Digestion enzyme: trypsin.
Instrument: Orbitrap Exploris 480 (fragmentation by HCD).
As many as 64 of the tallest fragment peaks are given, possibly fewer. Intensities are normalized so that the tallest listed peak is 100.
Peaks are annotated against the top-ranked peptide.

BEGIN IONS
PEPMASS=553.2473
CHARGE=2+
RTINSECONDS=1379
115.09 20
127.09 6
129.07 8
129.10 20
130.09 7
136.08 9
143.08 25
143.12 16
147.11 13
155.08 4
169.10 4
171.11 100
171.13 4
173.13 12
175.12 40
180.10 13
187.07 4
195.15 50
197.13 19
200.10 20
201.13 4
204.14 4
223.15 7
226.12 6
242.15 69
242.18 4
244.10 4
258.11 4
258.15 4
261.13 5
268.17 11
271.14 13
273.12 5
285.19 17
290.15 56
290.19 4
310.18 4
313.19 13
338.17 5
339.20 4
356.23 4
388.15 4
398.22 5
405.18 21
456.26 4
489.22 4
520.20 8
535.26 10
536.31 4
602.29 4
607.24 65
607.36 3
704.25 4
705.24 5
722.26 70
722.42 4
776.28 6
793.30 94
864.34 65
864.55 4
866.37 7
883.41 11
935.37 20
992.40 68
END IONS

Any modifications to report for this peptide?
Affirmative: deamidation on N9.

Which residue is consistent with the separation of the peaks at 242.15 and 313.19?
Spacing 71.04 -> alanine (A), residue mass 71.04.

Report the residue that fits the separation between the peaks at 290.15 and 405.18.
The spacing of 115.03 matches asparagine (N) with deamidation, whose residue mass is 115.03.

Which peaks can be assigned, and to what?
171.11 is b2, 793.30 is y7, 722.26 is y6, 242.15 is b3, 992.40 is y10, 607.24 is y5, 864.34 is y8, 290.15 is y2, 175.12 is y1, 143.08 is internal AA, 405.18 is y3, 115.09 is internal AA-CO, 935.37 is y9, 200.10 is internal GAA, 285.19 is a4, 143.12 is a2, 271.14 is internal GAAA, 313.19 is b4, 129.07 is internal GA, 520.20 is y4, 705.24 is y6-NH3, 273.12 is y2-NH3, 388.15 is y3-NH3, 187.07 is internal AD, 258.11 is internal AAD, 704.25 is y6-H2O

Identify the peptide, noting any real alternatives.
1. LGAAADSDN[Deamidated]DR (0.99)

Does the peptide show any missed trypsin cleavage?
None were missed.

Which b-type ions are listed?
b2, b3 and b4.

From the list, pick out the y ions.
y1, y2, y3, y4, y5, y6, y7, y8, y9 and y10.